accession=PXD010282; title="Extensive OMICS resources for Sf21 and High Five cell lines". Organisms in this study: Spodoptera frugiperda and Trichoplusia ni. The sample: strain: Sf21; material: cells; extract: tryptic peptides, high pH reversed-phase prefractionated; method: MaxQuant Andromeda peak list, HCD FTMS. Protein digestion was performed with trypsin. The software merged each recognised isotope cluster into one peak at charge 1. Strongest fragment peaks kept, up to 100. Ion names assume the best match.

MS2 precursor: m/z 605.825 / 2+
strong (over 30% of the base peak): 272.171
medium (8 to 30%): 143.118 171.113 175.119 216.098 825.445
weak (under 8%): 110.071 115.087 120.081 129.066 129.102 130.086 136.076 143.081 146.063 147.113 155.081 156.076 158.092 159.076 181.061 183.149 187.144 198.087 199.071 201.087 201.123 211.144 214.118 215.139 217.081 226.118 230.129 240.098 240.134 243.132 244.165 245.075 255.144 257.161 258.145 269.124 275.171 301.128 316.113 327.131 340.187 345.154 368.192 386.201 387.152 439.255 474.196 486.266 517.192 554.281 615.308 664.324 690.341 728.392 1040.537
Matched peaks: 272.171 (y2) | 825.445 (y7) | 171.113 (b2) | 143.118 (a2) | 175.119 (y1) | 216.098 (SQ internal) | 554.281 (PIEVD internal) | 183.149 (PI-28 internal) | 340.187 (PIE internal) | 215.139 (IE-28 internal) | 211.144 (PI internal) | 255.144 (y2-17) | 615.308 (y5) | 159.076 (AS internal) | 368.192 (b4-18) | 243.132 (IE internal) | 1040.537 (y9) | 198.087 (SQ-18 internal) | 258.145 (b3) | 240.134 (b3-18) | 728.392 (y6) | 158.092 (y1-17) | 386.201 (b4) | 439.255 (PIEV internal) | 226.118 (QP internal) | 486.266 (y4)
Assignment: VASQPIEVDPR (0.99)
Modified residues: none
Calculated monoisotopic mass: 1209.6354 Da
Explained intensity: 75%
Cleavages seen: 8 of 10
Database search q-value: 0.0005
Protein match: Nucleolar protein dao-5 isoform X2 (LOC118281650, A0A9R0DK77)
Position in protein: 628-638
Species: Spodoptera frugiperda
Order not shown by the fragments: V1-A2, V8-D9